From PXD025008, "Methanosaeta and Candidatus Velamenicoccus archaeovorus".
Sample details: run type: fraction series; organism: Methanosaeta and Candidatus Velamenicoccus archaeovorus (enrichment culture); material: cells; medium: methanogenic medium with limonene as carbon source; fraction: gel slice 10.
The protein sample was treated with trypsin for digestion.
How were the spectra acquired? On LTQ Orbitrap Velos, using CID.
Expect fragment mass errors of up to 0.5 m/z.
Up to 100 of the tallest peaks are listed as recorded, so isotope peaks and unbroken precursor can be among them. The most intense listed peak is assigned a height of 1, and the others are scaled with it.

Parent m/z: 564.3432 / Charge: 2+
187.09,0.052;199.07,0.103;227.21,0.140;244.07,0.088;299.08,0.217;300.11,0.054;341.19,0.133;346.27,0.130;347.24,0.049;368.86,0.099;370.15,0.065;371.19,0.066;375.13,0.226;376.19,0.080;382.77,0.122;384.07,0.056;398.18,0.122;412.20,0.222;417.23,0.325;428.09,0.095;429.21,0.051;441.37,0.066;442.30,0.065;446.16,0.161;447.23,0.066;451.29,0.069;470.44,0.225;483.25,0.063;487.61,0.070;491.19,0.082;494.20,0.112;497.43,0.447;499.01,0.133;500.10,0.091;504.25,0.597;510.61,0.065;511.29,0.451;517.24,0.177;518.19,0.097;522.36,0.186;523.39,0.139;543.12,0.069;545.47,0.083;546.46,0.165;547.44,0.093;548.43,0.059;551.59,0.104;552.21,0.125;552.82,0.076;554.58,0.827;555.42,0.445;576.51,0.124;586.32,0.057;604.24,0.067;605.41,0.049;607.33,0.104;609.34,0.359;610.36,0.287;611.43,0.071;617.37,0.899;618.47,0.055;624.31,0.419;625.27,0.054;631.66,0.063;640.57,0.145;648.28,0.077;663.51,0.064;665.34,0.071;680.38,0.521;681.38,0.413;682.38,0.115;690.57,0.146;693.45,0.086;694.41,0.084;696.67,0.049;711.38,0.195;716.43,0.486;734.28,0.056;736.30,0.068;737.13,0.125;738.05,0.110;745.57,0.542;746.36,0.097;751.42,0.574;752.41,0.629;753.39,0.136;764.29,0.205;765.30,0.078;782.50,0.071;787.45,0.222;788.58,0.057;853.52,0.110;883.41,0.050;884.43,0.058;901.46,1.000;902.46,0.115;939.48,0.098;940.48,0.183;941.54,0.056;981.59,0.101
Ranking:
1) IINAVLSAAQK (0.99)
Modified residues: none
Formula: C50H90N14O15
Monoisotopic mass: 1126.6710 Da
Explained intensity: 35%
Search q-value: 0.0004
Neutral mass: 1126.672 Da
Order not fixed by the main ion series: none
Fragment ions:
mz,ion
199.07,a2
227.21,b2
341.19,b3
346.27,y3
412.20,b4
417.23,y4
451.29,y9++
504.25,y5
511.29,b5
607.33,b6-NH3
617.37,y6
618.47,y6 iso1
624.31,b6
625.27,b6 iso1
693.45,b7-H2O
711.38,b7
716.43,y7
782.50,b8
787.45,y8
788.58,y8 iso1
853.52,b9
883.41,y9-H2O
884.43,y9-NH3
901.46,y9
902.46,y9 iso1
981.59,b10